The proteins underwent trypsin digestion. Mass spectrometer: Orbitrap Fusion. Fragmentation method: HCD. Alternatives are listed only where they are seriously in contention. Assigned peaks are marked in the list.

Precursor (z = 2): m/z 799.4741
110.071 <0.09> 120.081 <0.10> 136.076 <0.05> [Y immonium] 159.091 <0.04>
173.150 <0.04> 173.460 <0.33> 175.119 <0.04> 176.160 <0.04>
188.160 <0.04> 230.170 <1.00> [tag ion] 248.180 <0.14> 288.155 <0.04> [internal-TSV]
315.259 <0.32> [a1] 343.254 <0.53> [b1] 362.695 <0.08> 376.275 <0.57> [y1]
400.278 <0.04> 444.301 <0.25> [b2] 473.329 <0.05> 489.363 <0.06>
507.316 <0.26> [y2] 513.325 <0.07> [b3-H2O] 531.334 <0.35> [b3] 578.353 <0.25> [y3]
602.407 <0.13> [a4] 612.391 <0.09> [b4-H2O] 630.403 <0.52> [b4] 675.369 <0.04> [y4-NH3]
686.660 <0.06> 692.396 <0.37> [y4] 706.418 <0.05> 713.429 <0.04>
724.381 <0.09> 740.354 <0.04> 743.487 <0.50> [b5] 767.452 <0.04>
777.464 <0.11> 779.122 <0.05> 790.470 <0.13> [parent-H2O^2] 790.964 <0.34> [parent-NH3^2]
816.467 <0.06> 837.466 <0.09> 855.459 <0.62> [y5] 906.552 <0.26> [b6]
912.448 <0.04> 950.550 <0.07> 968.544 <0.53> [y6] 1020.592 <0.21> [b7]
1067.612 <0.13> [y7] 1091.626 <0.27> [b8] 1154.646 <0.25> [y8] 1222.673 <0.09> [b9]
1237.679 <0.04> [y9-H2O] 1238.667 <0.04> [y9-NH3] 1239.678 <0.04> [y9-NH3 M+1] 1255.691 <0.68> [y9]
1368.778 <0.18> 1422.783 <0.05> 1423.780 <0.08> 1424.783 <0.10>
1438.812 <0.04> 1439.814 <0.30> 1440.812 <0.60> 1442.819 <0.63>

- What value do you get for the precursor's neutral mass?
  That works out to 1596.934 Da: (m/z − 1.00728) × 2.

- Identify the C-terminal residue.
  K, lysine.

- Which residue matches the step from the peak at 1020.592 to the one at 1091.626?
  The spacing of 71.034 matches alanine (A), whose residue mass is 71.037.

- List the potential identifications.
  [+229.1629]-ITSVLYNAMK[+229.1629] (99%)

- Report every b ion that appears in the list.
  b1, b2, b3, b4, b5, b6, b7, b8 and b9.

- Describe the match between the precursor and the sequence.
  Error +1.3 ppm vs. calculated m/z 799.4730.

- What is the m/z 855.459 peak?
  mz=855.459; ion=y5; description=the last 5 residues (YNAMK), charge 1+